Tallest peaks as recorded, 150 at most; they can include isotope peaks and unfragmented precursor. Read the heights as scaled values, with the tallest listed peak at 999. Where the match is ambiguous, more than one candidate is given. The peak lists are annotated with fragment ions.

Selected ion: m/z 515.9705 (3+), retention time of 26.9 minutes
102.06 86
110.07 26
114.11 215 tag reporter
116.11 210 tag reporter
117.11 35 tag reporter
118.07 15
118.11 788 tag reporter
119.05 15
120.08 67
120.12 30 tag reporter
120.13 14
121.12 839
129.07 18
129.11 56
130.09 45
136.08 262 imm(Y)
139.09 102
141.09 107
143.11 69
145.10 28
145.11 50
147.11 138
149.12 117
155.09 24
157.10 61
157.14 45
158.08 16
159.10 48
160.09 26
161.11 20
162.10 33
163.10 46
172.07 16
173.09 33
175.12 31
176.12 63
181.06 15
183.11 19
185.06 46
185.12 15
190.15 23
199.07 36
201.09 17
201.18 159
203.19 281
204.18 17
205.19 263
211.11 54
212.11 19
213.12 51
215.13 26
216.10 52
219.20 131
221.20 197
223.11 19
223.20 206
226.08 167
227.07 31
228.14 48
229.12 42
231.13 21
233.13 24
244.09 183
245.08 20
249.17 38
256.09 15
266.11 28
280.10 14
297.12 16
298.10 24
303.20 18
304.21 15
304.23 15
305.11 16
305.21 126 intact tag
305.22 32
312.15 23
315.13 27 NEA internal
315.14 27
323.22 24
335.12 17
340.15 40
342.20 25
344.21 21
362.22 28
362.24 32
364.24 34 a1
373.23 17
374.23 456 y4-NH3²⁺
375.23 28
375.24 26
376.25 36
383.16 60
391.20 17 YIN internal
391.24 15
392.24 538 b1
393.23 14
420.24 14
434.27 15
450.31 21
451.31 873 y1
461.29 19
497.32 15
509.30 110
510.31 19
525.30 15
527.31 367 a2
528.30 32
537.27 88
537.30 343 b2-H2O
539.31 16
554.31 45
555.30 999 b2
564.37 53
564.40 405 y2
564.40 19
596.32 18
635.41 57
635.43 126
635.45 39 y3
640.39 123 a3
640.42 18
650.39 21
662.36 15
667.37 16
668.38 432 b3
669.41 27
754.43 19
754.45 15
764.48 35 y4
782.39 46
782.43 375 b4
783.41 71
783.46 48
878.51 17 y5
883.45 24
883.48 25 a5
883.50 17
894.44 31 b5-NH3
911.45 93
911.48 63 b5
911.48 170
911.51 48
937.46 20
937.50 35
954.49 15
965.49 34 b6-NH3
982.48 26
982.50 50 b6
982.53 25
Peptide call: [iTRAQ8plex]-SYINEALK[iTRAQ8plex], firm, 99%
Mods: an iTRAQ 8-plex tag on the N-terminus and an iTRAQ 8-plex tag on K8; Molecular formula: C56[13C]14H116N16[15N]2O20; Calculated monoisotopic mass: 1544.9024 Da; Bonds covered: 7 of 7; Source protein: Lactase (A0ABI7ZB94); Residues: 130-137; Taxon: Felis catus

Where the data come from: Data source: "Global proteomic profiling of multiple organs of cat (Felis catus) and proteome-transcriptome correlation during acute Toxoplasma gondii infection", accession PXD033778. Species of origin: Felis catus. Sample details: time: 7 days post-infection. Proteolysis: trypsin. Mass spectrometer: TripleTOF 5600.